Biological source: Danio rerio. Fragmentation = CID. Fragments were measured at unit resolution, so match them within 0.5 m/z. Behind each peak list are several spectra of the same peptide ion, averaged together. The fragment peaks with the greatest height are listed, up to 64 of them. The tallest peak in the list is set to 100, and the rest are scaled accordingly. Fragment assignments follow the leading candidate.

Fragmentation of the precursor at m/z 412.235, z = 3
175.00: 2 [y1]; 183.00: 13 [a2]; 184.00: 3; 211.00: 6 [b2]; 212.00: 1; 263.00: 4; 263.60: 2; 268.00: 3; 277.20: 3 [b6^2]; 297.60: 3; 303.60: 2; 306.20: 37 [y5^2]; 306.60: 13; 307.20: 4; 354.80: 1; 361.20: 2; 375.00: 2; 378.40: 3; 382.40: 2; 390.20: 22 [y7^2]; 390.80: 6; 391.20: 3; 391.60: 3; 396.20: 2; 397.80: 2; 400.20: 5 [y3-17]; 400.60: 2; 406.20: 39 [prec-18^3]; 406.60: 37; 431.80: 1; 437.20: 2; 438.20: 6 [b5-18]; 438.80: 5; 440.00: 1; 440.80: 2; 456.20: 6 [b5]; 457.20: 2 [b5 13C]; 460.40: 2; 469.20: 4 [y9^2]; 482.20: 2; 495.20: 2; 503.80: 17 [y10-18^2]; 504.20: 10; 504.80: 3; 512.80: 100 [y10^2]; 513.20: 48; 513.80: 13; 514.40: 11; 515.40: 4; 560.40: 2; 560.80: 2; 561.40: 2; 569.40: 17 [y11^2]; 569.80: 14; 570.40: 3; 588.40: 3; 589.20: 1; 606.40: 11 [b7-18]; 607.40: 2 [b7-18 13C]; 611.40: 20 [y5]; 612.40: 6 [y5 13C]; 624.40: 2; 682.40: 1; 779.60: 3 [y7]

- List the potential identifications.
  * PLSGTPAPPNKR: firm, 99%

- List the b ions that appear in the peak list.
  b2, b5 and b6.

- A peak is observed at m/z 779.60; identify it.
  The peak at m/z 779.60 is assigned to y7, which represents the last 7 residues (PAPPNKR), charge 1+.